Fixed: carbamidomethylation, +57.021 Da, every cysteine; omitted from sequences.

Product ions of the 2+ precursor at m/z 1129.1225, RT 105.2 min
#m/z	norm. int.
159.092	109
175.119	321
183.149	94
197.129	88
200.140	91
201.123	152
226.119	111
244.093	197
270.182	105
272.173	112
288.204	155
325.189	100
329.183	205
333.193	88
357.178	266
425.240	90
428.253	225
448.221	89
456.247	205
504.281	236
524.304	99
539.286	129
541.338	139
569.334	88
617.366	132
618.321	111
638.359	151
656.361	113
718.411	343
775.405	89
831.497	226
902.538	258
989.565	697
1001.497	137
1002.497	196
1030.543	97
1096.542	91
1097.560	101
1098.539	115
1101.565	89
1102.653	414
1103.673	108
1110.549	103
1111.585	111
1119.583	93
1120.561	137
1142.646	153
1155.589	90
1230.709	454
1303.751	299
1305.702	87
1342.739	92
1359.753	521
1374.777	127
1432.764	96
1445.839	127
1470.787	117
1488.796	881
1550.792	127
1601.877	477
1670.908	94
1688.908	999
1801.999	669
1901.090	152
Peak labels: [(175.119, "y1"), (288.204, "y2"), (504.281, "y4"), (617.366, "y5"), (718.411, "y6"), (831.497, "y7"), (902.538, "y8"), (989.565, "y9"), (1102.653, "y10"), (1230.709, "y11"), (1359.753, "y12"), (1488.796, "y13"), (1601.877, "y14"), (1688.908, "y15"), (1801.999, "y16"), (244.093, "b3"), (357.178, "b4"), (456.247, "b5"), (569.334, "b6"), (656.361, "b7"), (1155.589, "b11"), (1342.739, "y12-17"), (1470.787, "y13-18"), (1670.908, "y15-18"), (638.359, "b7-18"), (329.183, "a4"), (428.253, "a5"), (541.338, "a6"), (201.123, "LS internal"), (270.182, "GLV internal")]
Ranked matches:
  GEGLVLSLEEQLSALTLSELR | 0.99
PTMs: none
Formula: C98H169N25O35
Theoretical neutral mass: 2256.2213 Da
Intensity explained: 70%
Bond coverage: 17 of 20
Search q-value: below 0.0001
From protein: Transcription termination factor 2 (TTF2, Q9UNY4)
Protein positions: 944-964
Residues whose order the peaks leave open: G1-G3, S18-E19

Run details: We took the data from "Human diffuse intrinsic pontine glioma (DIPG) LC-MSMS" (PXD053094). The sample material stems from Homo sapiens. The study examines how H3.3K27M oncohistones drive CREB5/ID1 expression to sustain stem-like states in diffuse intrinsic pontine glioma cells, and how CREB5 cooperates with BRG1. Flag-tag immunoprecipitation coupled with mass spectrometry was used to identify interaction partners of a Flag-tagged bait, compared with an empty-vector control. Conditions of this sample: material: anti-Flag immunoprecipitate from whole-cell lysate; extract: Flag affinity pull-down, SDS-PAGE gel bands. Proteins were proteolysed with trypsin. Fragmentation was carried out by HCD, with Q Exactive HF as the instrument.